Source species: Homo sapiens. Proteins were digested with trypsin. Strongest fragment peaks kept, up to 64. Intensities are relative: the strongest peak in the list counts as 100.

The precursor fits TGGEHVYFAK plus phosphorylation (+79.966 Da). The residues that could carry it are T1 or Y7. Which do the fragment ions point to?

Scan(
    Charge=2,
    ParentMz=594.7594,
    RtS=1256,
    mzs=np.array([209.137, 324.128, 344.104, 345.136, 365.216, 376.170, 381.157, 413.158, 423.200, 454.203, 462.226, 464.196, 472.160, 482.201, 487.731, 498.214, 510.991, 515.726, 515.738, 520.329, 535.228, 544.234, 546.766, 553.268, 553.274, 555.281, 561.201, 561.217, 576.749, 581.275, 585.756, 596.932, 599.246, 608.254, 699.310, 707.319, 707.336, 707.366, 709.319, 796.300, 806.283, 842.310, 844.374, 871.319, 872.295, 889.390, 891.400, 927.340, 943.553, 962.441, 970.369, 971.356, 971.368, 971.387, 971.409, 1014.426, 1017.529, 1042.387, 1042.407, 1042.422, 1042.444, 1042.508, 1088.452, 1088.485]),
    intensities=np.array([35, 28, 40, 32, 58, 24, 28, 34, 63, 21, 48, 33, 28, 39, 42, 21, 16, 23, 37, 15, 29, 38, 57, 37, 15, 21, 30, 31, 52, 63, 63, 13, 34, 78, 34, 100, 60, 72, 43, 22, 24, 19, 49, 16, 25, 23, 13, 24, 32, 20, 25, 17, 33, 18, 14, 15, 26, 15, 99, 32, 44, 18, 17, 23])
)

The residue carrying it is Y7: TGGEHVY(ph)FAK. Y7, not T1, is consistent with b6 at 581.275, y4 at 608.254 and y5 at 707.319.

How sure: 99%
Fragment assignments:
ion	m/z
b4	345.136
y3	365.216
internal GEHV	423.200
a5	454.203
b5-H2O	464.196
b5	482.201
y8²⁺	515.726
y9-H2O²⁺	535.228
y9²⁺	544.234
a6	553.274
b6	581.275
parent-H2O²⁺	585.756
y4	608.254
y5	707.319
b7-H2O	806.283
y6	844.374
b8	971.368
b9	1042.407